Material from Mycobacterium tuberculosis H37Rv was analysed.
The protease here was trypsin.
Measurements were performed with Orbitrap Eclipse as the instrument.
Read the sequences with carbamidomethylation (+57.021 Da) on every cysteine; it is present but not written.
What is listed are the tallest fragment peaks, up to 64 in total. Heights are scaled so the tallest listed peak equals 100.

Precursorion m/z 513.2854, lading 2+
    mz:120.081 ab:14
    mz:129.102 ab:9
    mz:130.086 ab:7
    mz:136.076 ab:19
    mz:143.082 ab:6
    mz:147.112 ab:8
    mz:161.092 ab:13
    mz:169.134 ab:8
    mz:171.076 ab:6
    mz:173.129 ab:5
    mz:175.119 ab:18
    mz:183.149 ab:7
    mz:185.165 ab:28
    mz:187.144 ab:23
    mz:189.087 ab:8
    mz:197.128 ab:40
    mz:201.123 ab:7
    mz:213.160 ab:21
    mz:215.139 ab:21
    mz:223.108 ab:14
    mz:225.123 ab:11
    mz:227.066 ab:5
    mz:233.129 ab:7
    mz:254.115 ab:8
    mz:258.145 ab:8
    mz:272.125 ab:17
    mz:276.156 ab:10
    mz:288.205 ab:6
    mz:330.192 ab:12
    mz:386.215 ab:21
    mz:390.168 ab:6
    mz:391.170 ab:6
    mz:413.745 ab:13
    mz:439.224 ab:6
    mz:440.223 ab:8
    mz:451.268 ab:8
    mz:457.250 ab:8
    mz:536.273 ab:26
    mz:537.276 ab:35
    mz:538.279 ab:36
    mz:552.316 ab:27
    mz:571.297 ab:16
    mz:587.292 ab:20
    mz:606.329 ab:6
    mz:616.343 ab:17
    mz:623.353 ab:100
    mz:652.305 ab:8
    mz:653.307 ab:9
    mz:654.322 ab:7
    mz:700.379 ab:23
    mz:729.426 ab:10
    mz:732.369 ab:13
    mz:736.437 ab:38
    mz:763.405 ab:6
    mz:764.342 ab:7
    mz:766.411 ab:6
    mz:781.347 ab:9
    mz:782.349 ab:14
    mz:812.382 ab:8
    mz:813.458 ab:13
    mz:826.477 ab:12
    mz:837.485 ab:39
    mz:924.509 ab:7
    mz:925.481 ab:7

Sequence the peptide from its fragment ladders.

The precursor at m/z 513.2854, charge 2+, has a neutral mass of 1024.556 Da.

Beginning at water plus a proton (19.018), read the y ions from the C-terminus:
y1 175.119: +156.101 = R
y2 288.205: +113.086 = L/I
y3 451.268: +163.063 = Y
y4 552.316: +101.048 = T
y5 623.353: +71.037 = A
y6 736.437: +113.084 = L/I
y7 837.485: +101.048 = T
y8 924.509: +87.024 = S
Difference between MH+ and the last y ion: 101.05 = T

Matched peptide: TSTIATYLR. Calculated mass: 1024.555 Da. These steps cannot tell L from I.

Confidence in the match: near certain
Annotation:
mz,ion
623.353,y5
837.485,y7
736.437,y6
552.316,y4
136.076,imm. Y
175.119,y1
272.125,b3-18
161.092,a2
189.087,b2
451.268,y3
924.509,y8
288.205,y2
171.076,b2-18
606.329,y5-17
Likely co-fragmented peptide: VLILGSGPNR (2+, m/z 513.31): b2 213.160, y3 386.215, y6 587.292, y7 700.379, y8 813.458